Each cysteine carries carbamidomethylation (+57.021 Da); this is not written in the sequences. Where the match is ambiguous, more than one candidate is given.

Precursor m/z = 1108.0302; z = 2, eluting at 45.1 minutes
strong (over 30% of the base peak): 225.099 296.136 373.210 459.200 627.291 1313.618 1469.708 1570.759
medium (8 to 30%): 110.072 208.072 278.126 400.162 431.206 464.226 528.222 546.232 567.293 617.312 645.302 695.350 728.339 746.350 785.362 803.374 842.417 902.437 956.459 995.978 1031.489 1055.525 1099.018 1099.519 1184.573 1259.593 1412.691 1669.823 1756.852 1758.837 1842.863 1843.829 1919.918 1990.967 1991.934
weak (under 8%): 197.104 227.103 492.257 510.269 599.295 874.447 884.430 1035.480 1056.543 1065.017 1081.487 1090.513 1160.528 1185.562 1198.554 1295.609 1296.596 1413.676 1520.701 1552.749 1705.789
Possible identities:
1. SHAYSVTGVEEVNFQGHPEK (prob. 99%)
Mass error: +5.3 ppm
Intensity explained: 89%
Bond coverage: 16 of 19
Protein's organism: Homo sapiens
Measured neutral mass: 2214.046 Da
Matched peaks:
* 373.210 = y3
* 510.269 = y4
* 567.293 = y5
* 695.350 = y6
* 842.417 = y7
* 956.459 = y8
* 1055.525 = y9
* 1184.573 = y10
* 1313.618 = y11
* 1412.691 = y12
* 1469.708 = y13
* 1570.759 = y14
* 1669.823 = y15
* 1756.852 = y16
* 1919.918 = y17
* 1990.967 = y18
* 995.978 = y18++
* 225.099 = b2
* 296.136 = b3
* 459.200 = b4
* 546.232 = b5
* 645.302 = b6
* 746.350 = b7
* 803.374 = b8
* 902.437 = b9
* 1031.489 = b10
* 1160.528 = b11
* 1259.593 = b12
* 1520.701 = b14
* 1705.789 = b16
* 1842.863 = b17
* 492.257 = y4-H2O
* 1295.609 = y11-H2O
* 1296.596 = y11-NH3
* 1552.749 = y14-H2O
* 278.126 = b3-H2O
* 528.222 = b5-H2O
* 627.291 = b6-H2O
* 728.339 = b7-H2O
* 785.362 = b8-H2O
* 884.430 = b9-H2O
* 197.104 = a2
* 431.206 = a4
* 874.447 = a9
* 1099.018 = prec-H2O++
* 1099.519 = prec-NH3++
* 227.103 = internal PE
* 110.072 = immonium H

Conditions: organism=Homo sapiens. The proteins were cleaved with trypsin. Fragmentation was carried out by HCD.